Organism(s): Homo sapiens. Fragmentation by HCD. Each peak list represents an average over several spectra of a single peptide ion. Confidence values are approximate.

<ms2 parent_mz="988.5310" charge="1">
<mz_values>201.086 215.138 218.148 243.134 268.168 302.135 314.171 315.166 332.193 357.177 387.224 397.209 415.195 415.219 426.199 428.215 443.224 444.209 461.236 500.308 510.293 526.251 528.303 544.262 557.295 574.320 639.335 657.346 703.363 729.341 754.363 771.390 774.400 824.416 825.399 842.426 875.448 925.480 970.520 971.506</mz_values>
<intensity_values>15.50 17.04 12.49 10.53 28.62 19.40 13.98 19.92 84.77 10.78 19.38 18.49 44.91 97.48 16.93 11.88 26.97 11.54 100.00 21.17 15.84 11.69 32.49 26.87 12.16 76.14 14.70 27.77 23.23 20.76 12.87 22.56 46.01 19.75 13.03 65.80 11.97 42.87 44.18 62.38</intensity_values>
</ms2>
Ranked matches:
  LTAEIENAK [99%]
Elemental formula: C42H73N11O16
Calculated mass: 987.5237 Da
Matched intensity: 82%
Backbone bonds with an ion: 8 of 8
Protein match: Keratin, type II cuticular Hb5 (KRT85, P78386)
Fragment annotation:
201.086 internal-AE
215.138 b2
218.148 y2
243.134 internal-EI
302.135 internal-TAE
314.171 internal-AEI
332.193 y3
357.177 internal-IEN
387.224 a4
397.209 b4-18
415.219 b4
428.215 internal-IENA
443.224 y4-18
444.209 y4-17
461.236 y4
500.308 a5
510.293 b5-18
528.303 b5
557.295 y5-17
574.320 y5
639.335 b6-18
657.346 b6
703.363 y6
754.363 b7-17
771.390 b7
774.400 y7
824.416 b8-18
825.399 b8-17
842.426 b8
875.448 y8
970.520 prec-18
971.506 prec-17